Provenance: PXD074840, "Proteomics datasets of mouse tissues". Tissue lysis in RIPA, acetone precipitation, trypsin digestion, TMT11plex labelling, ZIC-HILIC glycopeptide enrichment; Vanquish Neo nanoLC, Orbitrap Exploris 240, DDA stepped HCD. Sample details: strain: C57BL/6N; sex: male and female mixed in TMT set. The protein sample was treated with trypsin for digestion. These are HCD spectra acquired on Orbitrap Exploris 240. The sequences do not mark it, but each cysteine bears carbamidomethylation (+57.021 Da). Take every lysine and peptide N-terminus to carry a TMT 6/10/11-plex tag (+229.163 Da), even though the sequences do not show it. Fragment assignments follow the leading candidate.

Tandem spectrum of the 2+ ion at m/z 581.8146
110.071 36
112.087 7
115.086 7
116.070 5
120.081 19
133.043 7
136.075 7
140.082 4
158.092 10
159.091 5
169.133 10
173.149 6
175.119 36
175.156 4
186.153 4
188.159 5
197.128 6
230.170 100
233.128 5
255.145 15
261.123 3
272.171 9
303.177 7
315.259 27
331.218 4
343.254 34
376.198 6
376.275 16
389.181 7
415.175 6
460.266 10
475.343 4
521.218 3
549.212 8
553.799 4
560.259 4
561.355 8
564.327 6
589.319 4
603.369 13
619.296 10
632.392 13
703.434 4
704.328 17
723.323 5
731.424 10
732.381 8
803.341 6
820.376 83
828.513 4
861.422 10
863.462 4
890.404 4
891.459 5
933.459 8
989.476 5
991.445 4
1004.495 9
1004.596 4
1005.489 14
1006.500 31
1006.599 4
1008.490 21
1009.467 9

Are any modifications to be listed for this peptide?
No, nothing to report.

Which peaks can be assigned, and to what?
{"112.087": "imm. R-17", "133.043": "imm. C(cam)", "136.075": "imm. Y", "158.092": "y1-17", "175.119": "y1", "230.170": "cleaved tag", "255.145": "y2-17", "272.171": "y2", "315.259": "a1", "343.254": "b1", "389.181": "int(PYQ)", "415.175": "y3-17", "549.212": "int(PYQC)", "560.259": "y4", "603.369": "b3", "703.434": "a4", "723.323": "y5", "731.424": "b4", "820.376": "y6", "863.462": "a5", "891.459": "b5"}

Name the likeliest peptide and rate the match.
1) LPYQCPR (prob. 99%)

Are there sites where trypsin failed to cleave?
The peptide contains none.

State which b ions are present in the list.
b1, b3, b4 and b5.

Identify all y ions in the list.
y1, y2, y4, y5 and y6.

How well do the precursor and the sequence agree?
Compared with the calculated m/z (581.8157), the error amounts to -1.8 ppm.